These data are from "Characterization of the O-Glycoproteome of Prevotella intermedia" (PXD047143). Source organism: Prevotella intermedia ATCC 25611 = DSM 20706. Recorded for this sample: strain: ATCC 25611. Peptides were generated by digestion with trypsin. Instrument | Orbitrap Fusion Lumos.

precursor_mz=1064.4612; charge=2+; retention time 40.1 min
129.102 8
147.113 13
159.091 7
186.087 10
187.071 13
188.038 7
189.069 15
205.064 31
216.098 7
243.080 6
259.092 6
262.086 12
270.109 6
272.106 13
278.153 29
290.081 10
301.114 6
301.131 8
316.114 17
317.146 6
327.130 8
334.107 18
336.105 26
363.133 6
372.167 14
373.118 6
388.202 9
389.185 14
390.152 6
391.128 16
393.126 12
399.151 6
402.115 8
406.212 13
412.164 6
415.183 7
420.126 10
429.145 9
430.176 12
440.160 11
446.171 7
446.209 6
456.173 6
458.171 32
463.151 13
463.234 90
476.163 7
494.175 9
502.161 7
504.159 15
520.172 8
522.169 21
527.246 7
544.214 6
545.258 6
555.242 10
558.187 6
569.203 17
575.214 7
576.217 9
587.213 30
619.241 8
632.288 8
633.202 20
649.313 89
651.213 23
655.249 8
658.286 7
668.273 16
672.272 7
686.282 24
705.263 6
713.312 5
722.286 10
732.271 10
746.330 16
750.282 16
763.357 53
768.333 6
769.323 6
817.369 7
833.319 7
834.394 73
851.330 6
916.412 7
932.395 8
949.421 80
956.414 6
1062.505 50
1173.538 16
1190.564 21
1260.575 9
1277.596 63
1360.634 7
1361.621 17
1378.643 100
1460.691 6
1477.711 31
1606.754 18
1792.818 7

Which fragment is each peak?
  129.102 y1-H2O
  147.113 y1
  159.091 immonium W
  186.087 AN internal
  187.071 GE internal
  189.069 GM internal
  205.064 b2
  216.098 SQ internal
  259.092 EE internal
  272.106 b3-CH4SO
  278.153 y2
  301.114 DAN internal
  301.131 NW internal
  316.114 GEE internal
  317.146 TSQ internal
  336.105 b3
  372.167 ANW internal
  388.202 y3-H2O
  389.185 y3-NH3
  393.126 b4
  406.212 y3
  415.183 GEEV internal
  446.209 y4-NH3
  458.171 b5-CH4SO
  463.234 y4
  494.175 a5
  504.159 b5-H2O
  522.169 b5
  587.213 b6-CH4SO
  632.288 y5-NH3
  633.202 b6-H2O
  649.313 y5
  651.213 b6
  686.282 b7-CH4SO
  722.286 a7
  732.271 b7-H2O
  746.330 y6-NH3
  750.282 b7
  763.357 y6
  817.369 y7-NH3
  833.319 b8-H2O
  834.394 y7
  851.330 b8
  932.395 y8-NH3
  949.421 y8
  1062.505 y9
  1173.538 y10-NH3
  1190.564 y10
  1260.575 y11-NH3
  1277.596 y11
  1360.634 y12-H2O
  1361.621 y12-NH3
  1378.643 y12
  1460.691 y13-NH3
  1477.711 y13
  1606.754 y14
  1792.818 y16

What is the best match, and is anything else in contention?
M[Oxidation]GMGEEVTSQIDANWGQMK [very likely, 85%] or MGM[Oxidation]GEEVTSQIDANWGQMK [long shot, 15%]
The doubt is over which residue is modified.

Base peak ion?
The signal at m/z 1378.643 corresponds to y12, namely the last 12 residues (TSQIDANWGQMK), charge 1+.

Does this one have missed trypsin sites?
There are none.

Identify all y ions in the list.
y1, y2, y3, y4, y5, y6, y7, y8, y9, y10, y11, y12, y13, y14 and y16.